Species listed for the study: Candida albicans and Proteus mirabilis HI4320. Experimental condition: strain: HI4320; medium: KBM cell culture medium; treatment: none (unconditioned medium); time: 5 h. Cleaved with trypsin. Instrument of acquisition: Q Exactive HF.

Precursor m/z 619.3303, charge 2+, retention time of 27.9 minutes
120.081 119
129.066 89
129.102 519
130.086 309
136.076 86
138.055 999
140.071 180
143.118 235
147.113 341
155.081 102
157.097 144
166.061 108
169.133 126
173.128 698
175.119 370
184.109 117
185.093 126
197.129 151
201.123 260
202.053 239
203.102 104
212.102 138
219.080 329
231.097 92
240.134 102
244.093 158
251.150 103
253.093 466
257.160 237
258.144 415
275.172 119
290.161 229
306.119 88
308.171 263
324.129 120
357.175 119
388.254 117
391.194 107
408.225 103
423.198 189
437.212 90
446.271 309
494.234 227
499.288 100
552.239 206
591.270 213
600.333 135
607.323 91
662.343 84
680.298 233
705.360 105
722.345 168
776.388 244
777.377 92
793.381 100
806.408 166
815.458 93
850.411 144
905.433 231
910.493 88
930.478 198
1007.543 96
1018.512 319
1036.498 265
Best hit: AVHDALDQLQK
How sure: almost certain
PTMs: none
Theoretical neutral mass: 1236.6463 Da
Backbone bonds with an ion: 8 of 10
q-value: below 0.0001
Protein: Glutamate decarboxylase (gadB, B4EWN7)
Measured neutral mass: 1236.646 Da
Order taken from the database: A1-H3
Assigned peaks: 129.102 (y1-H2O), 130.086 (y1-NH3), 143.118 (a2), 147.113 (y1), 257.160 (y2-H2O), 258.144 (y2-NH3), 275.172 (y2), 290.161 (b3-H2O), 308.171 (b3), 324.129 (int HDA), 357.175 (int LDQ), 388.254 (y3), 423.198 (b4), 437.212 (int HDAL), 494.234 (b5), 499.288 (y4-NH3), 607.323 (b6), 722.345 (b7), 815.458 (y7), 850.411 (b8), 930.478 (y8)